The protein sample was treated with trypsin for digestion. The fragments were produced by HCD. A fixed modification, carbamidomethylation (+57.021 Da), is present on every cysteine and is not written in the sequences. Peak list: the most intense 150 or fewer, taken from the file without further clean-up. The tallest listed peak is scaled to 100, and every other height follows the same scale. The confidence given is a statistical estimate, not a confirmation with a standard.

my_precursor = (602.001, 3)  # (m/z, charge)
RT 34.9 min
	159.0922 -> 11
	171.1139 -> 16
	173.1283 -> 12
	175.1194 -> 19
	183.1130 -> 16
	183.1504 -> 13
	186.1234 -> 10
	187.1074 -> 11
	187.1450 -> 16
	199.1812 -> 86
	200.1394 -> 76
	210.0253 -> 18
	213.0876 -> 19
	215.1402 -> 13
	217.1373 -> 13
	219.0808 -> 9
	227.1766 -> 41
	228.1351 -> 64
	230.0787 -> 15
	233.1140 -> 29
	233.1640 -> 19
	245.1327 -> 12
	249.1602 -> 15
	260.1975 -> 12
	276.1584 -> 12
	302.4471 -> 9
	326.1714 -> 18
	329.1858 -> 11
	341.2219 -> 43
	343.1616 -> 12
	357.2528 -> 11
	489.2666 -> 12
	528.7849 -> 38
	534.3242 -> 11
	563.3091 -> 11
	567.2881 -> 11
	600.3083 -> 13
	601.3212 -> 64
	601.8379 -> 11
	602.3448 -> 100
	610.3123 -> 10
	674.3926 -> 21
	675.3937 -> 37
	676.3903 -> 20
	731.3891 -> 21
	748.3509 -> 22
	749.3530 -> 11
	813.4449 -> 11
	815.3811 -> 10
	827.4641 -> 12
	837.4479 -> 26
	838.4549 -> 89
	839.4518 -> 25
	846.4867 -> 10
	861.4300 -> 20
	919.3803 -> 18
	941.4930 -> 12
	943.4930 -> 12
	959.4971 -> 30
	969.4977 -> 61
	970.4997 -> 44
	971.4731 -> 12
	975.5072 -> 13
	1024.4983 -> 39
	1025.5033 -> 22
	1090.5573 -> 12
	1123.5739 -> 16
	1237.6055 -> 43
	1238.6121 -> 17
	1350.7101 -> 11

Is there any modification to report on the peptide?
No.

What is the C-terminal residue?
Lysine, symbol K.

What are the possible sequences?
ILNIINVYINDKDEK
Probability correct: 99%

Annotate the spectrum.
a2 (199.1812) | y10 (1237.6055) | b3 (341.2219) | b2 (227.1766) | y8 (1024.4983) | y14-NH3^2+ (837.4479) | y6 (748.3509) | y8 M+1 (1025.5033) | y7 (861.4300) | y10 M+1 (1238.6121) | y9 (1123.5739) | y2 (276.1584) | int IND (343.1616) | y11 (1350.7101) | y6 M+1 (749.3530) | y10-H2O^2+ (610.3123)

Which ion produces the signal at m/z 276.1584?
m/z 276.1584 is y2: the last 2 residues (EK), charge 1+.